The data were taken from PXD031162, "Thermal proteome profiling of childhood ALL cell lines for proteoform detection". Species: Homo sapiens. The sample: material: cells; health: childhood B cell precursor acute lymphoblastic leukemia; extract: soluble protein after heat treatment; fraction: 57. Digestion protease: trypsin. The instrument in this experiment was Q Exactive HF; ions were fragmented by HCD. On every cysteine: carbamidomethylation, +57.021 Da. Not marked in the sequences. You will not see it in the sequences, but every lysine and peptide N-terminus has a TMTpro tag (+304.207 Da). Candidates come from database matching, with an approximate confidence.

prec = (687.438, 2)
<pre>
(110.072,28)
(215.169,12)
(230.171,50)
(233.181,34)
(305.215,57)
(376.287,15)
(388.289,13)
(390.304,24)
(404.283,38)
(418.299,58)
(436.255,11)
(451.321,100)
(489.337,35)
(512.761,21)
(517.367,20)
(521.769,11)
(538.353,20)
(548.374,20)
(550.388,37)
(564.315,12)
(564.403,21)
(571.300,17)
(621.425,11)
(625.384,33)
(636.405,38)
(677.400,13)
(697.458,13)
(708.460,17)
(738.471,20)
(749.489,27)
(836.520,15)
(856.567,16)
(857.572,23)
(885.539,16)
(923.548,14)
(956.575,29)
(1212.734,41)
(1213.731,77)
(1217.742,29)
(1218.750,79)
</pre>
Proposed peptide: LAFLSSK
Reliability: 0.99
Other candidates: none in contention
Chemical formula: C52[13C]14H110N10[15N]4O16
Calculated monoisotopic mass: 1372.8575 Da
Explained intensity: 42%
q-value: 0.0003
From protein: Cytosolic arginine sensor for mTORC1 subunit 2 (CASTOR2, A6NHX0)
Observed mass: 1372.861 Da
Stretches of unproven order: none
Annotated peaks:
- y1+, 451.321
- y2+, 538.353
- y3+, 625.384
- y4+, 738.471
- y5+, 885.539
- y6+, 956.575
- b1+, 418.299
- b2+, 489.337
- b3+, 636.405
- b4+, 749.489
- b5+, 836.520
- b6+, 923.548
- a1+, 390.304
- cleaved tag, 305.215